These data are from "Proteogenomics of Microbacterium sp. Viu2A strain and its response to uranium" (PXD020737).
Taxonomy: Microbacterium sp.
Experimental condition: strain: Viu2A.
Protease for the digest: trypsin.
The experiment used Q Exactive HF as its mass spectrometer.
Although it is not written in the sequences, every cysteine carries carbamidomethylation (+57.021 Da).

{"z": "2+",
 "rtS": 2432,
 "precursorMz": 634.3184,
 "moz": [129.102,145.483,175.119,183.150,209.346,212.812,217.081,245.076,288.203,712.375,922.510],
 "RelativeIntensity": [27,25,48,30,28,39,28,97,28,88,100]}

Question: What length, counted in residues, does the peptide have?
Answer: Residues: 11.

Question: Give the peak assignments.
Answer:
ion	m/z
y1 +R	175.12
y2 +L	288.20
y6	712.38
y8 +PL	922.51
b2 +DE	245.08
a2	217.08

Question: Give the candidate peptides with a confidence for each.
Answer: DETPLSAHELR (prob. 0.99)

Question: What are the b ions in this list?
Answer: b2.

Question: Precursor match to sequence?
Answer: The error is +1.4 ppm, given a calculated m/z of 634.3175.

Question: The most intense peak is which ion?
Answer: The annotation at m/z 922.510 is y8, which stands for the last 8 residues (PLSAHELR), charge 1+.

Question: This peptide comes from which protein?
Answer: Isoleucine--tRNA ligase (ileS, A0A4Y4B5N8, Microbacterium maritypicum), residues 195 to 205.